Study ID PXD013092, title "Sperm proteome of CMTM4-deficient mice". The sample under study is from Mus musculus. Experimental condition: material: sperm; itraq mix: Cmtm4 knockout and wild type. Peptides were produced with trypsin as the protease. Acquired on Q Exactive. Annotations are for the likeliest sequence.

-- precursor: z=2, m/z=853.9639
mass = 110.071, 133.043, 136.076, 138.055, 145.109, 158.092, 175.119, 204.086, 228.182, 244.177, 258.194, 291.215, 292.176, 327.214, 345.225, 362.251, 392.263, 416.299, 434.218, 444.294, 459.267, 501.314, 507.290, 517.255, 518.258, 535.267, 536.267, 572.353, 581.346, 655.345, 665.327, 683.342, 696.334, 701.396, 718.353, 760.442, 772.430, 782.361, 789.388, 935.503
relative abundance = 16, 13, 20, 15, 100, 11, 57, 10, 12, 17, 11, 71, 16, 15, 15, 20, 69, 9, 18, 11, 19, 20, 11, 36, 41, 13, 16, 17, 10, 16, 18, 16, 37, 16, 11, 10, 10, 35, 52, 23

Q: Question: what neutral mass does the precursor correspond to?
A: 1705.913 Da, obtained as 2 × (m/z − 1.00728).

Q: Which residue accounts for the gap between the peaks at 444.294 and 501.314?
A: Taking the difference yields 57.020, in agreement with glycine (G), residue mass 57.021.

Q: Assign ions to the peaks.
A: 291.215 = y1; 392.263 = y2; 507.290 = y3; 935.503 = y7; 258.194 = b1; 345.225 = b2; 444.294 = b3; 501.314 = b4; 572.353 = b5; 701.396 = b6; 772.430 = b7; 327.214 = b2-H2O; 416.299 = a3; 145.109 = whole tag

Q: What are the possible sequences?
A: [iTRAQ4plex]-ISVGAEAPSMIDTK[iTRAQ4plex] - 99%

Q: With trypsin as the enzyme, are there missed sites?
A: Missed sites: 0.

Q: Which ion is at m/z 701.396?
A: The annotation at m/z 701.396 is b6, which stands for the first 6 residues (ISVGAE), charge 1+.